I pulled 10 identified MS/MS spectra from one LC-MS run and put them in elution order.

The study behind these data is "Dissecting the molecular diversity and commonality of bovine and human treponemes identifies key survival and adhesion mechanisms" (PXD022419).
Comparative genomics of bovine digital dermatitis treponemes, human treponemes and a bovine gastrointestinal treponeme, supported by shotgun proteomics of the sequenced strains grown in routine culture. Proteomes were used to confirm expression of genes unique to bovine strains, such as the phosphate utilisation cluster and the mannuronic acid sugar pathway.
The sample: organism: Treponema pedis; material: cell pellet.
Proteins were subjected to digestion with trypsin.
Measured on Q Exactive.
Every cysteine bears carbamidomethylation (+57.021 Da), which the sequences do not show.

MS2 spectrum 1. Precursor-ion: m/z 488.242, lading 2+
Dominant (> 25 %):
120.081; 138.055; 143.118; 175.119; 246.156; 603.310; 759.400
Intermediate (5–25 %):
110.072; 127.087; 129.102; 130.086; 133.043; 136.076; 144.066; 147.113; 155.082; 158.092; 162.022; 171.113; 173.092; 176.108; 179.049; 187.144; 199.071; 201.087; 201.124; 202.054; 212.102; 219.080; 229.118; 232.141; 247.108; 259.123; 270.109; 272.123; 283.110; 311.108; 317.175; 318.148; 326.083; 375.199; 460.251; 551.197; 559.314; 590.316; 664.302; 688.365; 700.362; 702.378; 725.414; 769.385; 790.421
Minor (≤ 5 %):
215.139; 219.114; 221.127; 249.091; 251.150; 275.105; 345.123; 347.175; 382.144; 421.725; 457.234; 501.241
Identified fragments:
- 175.119: y1
- 232.141: y2
- 460.251: y4
- 688.365: y6
- 759.400: y7
- 158.092: y1-NH3
- 421.725: y8-H2O++
- 199.071: b2-H2O
- 270.109: b3-H2O
Sequences that fit:
- DTAEVIDGR (0.99)
Chemical formula: C39H66N12O17; Backbone bonds with an ion: 5 of 8; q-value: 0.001

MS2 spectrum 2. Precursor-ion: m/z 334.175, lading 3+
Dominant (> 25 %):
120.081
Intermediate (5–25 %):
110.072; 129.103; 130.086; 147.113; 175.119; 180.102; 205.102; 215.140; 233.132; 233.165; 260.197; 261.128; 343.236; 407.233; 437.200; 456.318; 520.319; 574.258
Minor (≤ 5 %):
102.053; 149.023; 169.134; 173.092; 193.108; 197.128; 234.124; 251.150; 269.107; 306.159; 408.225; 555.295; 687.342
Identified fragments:
- 175.119: y1
- 306.159: y2
- 437.200: y3
- 574.258: y4
- 687.342: y5
- 173.092: a2
- 110.072: imm H
Sequences that fit:
- AEILHMMR (0.99)
Chemical formula: C42H73N13O11S2; Backbone bonds with an ion: 5 of 7; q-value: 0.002

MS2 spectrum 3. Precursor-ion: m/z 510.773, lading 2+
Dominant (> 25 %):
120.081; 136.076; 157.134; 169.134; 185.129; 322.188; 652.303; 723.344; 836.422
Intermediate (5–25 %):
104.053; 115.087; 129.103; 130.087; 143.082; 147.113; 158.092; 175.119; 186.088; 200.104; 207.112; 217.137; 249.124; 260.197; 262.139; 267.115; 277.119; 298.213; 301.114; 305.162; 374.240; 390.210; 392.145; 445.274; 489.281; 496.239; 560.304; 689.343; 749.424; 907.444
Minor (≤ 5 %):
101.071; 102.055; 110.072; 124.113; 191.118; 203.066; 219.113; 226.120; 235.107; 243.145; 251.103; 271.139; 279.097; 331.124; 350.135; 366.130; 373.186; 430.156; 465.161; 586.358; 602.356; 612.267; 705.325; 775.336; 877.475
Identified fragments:
- 147.113: y1
- 260.197: y2
- 374.240: y3
- 445.274: y4
- 560.304: y5
- 689.343: y6
- 836.422: y7
- 185.129: b2
- 129.103: y1-H2O
- 130.087: y1-NH3
- 157.134: a2
- 158.092: int. AN-CO
- 186.088: int. AN
- 191.118: int. AF-CO
- 219.113: int. AF
- 249.124: int. FE-CO
- 277.119: int. FE
- 301.114: int. DAN
- 392.145: int. FED
- 430.156: int. EDAN
- 102.055: imm E
- 120.081: imm F
Sequences that fit:
- IAFEDANIK (0.99)
Chemical formula: C46H73N11O15; Backbone bonds with an ion: 7 of 8; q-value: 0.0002

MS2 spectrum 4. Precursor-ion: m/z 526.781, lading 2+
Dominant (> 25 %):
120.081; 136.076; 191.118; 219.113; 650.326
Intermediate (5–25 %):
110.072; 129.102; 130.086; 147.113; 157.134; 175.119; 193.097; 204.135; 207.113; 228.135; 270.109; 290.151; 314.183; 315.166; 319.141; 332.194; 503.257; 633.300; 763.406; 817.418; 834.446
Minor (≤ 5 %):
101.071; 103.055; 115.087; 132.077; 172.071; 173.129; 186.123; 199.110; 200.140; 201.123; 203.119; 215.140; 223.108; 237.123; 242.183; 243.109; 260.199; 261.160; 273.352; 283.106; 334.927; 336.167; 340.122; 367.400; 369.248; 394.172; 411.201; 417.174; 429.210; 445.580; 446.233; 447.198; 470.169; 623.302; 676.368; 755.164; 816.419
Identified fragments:
- 147.113: y1
- 204.135: y2
- 332.194: y3
- 446.233: y4
- 503.257: y5
- 650.326: y6
- 763.406: y7
- 834.446: y8
- 219.113: b2
- 290.151: b3
- 129.102: y1-H2O
- 130.086: y1-NH3
- 186.123: y2-H2O
- 314.183: y3-H2O
- 315.166: y3-NH3
- 429.210: y4-NH3
- 633.300: y6-NH3
- 817.418: y8-NH3
- 191.118: a2
- 172.071: int. GN
- 243.109: int. NQ
- 261.160: int. IF
- 319.141: int. FGN
- 447.198: int. FGNQ
- 101.071: imm Q
- 120.081: imm F
Sequences that fit:
- AFAIFGNQGK (0.99)
Chemical formula: C49H73N13O13; Backbone bonds with an ion: 8 of 9; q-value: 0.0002

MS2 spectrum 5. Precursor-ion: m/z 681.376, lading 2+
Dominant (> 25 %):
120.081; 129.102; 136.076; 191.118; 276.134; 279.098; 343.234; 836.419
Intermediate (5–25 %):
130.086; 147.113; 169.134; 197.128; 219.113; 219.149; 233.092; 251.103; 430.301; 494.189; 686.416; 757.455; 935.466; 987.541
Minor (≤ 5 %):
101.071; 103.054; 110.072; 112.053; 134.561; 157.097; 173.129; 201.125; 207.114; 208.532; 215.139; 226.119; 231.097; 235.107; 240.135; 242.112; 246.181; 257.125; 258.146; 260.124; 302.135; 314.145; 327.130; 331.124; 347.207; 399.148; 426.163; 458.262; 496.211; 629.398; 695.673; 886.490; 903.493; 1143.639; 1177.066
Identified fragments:
- 147.113: y1
- 430.301: y4
- 629.398: y6
- 686.416: y7
- 757.455: y8
- 886.490: y9
- 987.541: y10
- 1143.639: y12
- 219.113: b2
- 276.134: b3
- 129.102: y1-H2O
- 130.086: y1-NH3
- 191.118: a2
- 157.097: int. GV
- 173.129: int. VT-CO
- 201.125: int. VT
- 231.097: int. TE
- 240.135: int. GVT-H2O
- 257.125: int. GAQ
- 258.146: int. GVT
- 302.135: int. TEA
- 314.145: int. GAQG
- 101.071: imm Q
- 120.081: imm F
Sequences that fit:
- AFGVTEAGAQGIIK (0.99)
Chemical formula: C61H100N16O19; Backbone bonds with an ion: 9 of 13; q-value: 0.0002

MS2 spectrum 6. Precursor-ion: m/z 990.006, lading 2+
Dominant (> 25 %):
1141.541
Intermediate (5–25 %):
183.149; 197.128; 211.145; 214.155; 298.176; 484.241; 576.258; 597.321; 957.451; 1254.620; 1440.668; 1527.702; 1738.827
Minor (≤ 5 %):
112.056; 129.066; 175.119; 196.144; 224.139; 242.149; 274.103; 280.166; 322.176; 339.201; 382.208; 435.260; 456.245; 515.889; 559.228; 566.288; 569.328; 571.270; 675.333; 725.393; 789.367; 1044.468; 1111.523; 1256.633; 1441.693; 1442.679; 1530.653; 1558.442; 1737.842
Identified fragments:
- 175.119: y1
- 576.258: y5
- 675.333: y6
- 789.367: y7
- 957.451: y9
- 1141.541: y11
- 571.270: y11++
- 1254.620: y12
- 1440.668: y14
- 1527.702: y15
- 1737.842: y17
- 242.149: b2
- 339.201: b3
- 725.393: b7
- 559.228: y5-NH3
- 224.139: b2-H2O
- 322.176: b3-NH3
- 435.260: b4-NH3
- 214.155: a2
- 183.149: int. LP-CO
- 197.128: int. VP
- 211.145: int. LP
- 274.103: int. SGE
- 280.166: int. PIS-H2O
- 298.176: int. PIS
- 382.208: int. PANV
- 484.241: int. PISGE
- 566.288: int. PSPANV
- 597.321: int. PISGEI
Sequences that fit:
- QLPISGEIPSPANVPSGCR (0.99)
Chemical formula: C84H139N25O28S; Backbone bonds with an ion: 11 of 18; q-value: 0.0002

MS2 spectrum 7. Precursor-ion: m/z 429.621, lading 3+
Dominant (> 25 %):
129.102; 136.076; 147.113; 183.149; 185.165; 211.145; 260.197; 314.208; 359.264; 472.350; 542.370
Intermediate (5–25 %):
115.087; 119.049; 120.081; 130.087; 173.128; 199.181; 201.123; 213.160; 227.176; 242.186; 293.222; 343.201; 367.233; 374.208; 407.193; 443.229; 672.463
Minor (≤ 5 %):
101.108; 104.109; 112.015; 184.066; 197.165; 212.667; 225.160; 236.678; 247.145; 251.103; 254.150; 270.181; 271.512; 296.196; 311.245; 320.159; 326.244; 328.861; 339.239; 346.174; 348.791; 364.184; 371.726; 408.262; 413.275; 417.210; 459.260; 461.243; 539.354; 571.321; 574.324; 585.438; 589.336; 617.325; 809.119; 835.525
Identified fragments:
- 147.113: y1
- 260.197: y2
- 359.264: y3
- 472.350: y4
- 236.678: y4++
- 585.438: y5
- 293.222: y5++
- 672.463: y6
- 835.525: y7
- 242.186: b2
- 339.239: b3
- 408.262: b7++
- 129.102: y1-H2O
- 130.087: y1-NH3
- 225.160: b2-NH3
- 343.201: b6-NH3++
- 311.245: a3
- 173.128: int. SL-CO
- 183.149: int. PI-CO
- 185.165: int. IV-CO
- 199.181: int. LI-CO
- 201.123: int. SL
- 211.145: int. PI
- 213.160: int. IV
- 227.176: int. LI
- 251.103: int. YS
- 296.196: int. SLI-H2O
- 314.208: int. SLI
- 326.244: int. LIV
- 346.174: int. IYS-H2O
- 364.184: int. IYS
- 374.208: int. PIY
- 413.275: int. SLIV
- 461.243: int. PIYS
- 574.324: int. PIYSL
- 101.108: imm K
- 136.076: imm Y
Sequences that fit:
- IKPIYSLIVLK (0.99)
Chemical formula: C64H111N13O14; Backbone bonds with an ion: 9 of 10; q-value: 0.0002

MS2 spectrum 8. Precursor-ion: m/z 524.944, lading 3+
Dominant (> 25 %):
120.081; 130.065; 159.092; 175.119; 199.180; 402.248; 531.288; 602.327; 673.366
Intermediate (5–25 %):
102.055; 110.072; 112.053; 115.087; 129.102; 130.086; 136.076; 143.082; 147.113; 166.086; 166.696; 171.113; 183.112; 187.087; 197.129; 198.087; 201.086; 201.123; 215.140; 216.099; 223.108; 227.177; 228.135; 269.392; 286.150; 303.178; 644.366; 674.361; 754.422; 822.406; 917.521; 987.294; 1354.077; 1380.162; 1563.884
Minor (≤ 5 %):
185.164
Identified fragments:
- 175.119: y1
- 303.178: y2
- 402.248: y3
- 531.288: y4
- 602.327: y5
- 673.366: y6
- 286.150: y2-NH3
- 115.087: int. AA-CO
- 143.082: int. AA
- 171.113: int. LG
- 197.129: int. TL-H2O
- 198.087: int. NT-H2O
- 199.180: int. LL-CO
- 201.086: int. AE
- 215.140: int. TL
- 216.099: int. NT
- 227.177: int. LL
- 228.135: int. VQ
- 102.055: imm E
- 159.092: imm W
Sequences that fit:
- GSNTLLGAWAAEVQR (0.90)
Chemical formula: C68H109N21O22; Backbone bonds with an ion: 6 of 14; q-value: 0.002

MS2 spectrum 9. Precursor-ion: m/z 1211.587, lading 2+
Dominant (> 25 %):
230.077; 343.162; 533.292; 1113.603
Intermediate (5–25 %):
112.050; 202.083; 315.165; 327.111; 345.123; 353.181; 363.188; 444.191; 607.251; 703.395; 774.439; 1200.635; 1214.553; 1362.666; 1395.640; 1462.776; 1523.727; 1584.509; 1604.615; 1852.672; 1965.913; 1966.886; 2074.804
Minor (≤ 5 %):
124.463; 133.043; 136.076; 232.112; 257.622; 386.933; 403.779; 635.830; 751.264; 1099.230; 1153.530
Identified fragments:
- 363.188: y3
- 533.292: y5
- 703.395: y7
- 774.439: y8
- 1113.603: y11
- 1200.635: y12
- 1523.727: y14
- 1966.886: y18
- 230.077: b2
- 343.162: b3
- 202.083: a2
- 315.165: a3
- 327.111: int. PSC-H2O
- 345.123: int. PSC
- 444.191: int. PSCV
- 607.251: int. PSCVY
- 133.043: imm C(cam)
- 136.076: imm Y
Sequences that fit:
- NDIIPSCVYCSPEIAAVGLSEK (0.90)
Chemical formula: C104H168N26O36S2; Backbone bonds with an ion: 10 of 21; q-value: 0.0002

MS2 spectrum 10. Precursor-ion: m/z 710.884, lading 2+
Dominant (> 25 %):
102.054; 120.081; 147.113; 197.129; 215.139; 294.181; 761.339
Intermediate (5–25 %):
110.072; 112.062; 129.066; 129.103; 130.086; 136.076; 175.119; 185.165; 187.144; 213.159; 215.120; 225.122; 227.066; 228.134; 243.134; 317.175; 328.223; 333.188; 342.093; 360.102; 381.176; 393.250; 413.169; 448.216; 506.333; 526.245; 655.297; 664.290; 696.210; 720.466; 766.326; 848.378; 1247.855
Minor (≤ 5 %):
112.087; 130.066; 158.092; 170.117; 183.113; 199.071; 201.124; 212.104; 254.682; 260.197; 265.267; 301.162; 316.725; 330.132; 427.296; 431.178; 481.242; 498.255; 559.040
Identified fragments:
- 147.113: y1
- 294.181: y2
- 393.250: y3
- 506.333: y4
- 720.466: y6
- 243.134: b2
- 129.103: y1-H2O
- 130.086: y1-NH3
- 225.122: b2-H2O
- 102.054: a1
- 215.139: a2
- 183.113: int. VT-H2O
- 185.165: int. LV-CO
- 201.124: int. VT
- 213.159: int. LV
- 328.223: int. TIL
- 330.132: int. DDV
- 342.093: int. EDD-H2O
- 360.102: int. EDD
- 431.178: int. DDVT
- 120.081: imm F
Sequences that fit:
- EIEDDVTILVFK (0.99)
Chemical formula: C65H105N13O22; Backbone bonds with an ion: 6 of 11; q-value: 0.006
Apparently also in the isolation window: WTYEQTFLTLSPTDDTGR, charge 3, m/z 711.01; its peaks: y1 175.119, y3 333.188, y4 448.216, y6 664.290, y7 761.339, y8 848.378